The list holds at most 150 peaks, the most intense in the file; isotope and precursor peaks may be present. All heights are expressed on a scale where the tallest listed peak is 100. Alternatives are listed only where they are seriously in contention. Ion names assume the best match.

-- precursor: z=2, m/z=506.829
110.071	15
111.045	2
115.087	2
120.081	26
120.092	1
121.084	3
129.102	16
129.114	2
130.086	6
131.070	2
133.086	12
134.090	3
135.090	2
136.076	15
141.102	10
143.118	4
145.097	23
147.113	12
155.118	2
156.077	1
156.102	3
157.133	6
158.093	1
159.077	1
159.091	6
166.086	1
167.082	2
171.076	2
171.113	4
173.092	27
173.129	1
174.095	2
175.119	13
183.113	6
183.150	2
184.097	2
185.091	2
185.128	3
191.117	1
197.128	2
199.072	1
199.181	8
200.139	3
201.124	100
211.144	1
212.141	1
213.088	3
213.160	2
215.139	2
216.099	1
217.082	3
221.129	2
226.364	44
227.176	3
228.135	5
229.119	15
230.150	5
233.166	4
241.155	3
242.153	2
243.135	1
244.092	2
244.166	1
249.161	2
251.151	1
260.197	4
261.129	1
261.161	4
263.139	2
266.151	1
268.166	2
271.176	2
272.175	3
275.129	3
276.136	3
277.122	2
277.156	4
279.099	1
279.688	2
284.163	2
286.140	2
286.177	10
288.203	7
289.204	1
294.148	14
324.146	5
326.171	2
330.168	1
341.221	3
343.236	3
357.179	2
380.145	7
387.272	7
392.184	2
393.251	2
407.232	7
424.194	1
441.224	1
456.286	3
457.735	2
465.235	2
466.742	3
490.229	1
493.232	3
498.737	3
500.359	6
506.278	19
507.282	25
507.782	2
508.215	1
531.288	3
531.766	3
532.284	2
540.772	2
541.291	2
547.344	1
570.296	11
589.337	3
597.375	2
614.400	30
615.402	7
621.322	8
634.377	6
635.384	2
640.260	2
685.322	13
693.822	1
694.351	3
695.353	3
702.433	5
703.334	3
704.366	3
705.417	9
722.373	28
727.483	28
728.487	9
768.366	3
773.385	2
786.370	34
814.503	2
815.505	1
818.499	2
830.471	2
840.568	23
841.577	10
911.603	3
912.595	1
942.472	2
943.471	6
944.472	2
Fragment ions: 175.12 (y1 +R), 288.20 (y2 +L), 387.27 (y3 +V), 500.36 (y4 +I), 614.40 (y5 +N), 727.48 (y6 +L), 840.57 (y7 +L), 911.60 (y8 +A), 173.09 (b2 +TA), 286.18 (b3 +L), 158.09 (y1-NH3), 271.18 (y2-NH3), 597.38 (y5-NH3), 268.17 (b3-H2O), 145.10 (a2), 341.22 (int LLN), 129.11 (R immonium), 174.10 (b2 isotope), 289.20 (y2 isotope), 615.40 (y5 isotope), 728.49 (y6 isotope), 841.58 (y7 isotope)
What it could be:
1. TALLNIVLR | 99%
Theoretical neutral mass: 1011.6441 Da
Intensity explained: 23%
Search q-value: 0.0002
From protein: BTB/POZ domain-containing protein 9 (BTBD9, Q96Q07)
Location: 184-192
Protein's organism: Homo sapiens
Observed mass: 1011.643 Da
Order not fixed by the main ion series: none
Likely interfering peptide: LKEFLALASSSLLK [z=3] - 147.11 (y1), 260.20 (y2), 547.34 (y5), 634.38 (y6), 705.42 (y7), 815.51 (b7), 818.50 (y8)

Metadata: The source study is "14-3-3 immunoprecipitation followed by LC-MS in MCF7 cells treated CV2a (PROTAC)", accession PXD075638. Species: Homo sapiens. Sample details: strain: MCF7; material: cells; extract: pan-14-3-3 immunoprecipitation. Protease: trypsin. Which instrument and fragmentation? Orbitrap Exploris 480 and HCD.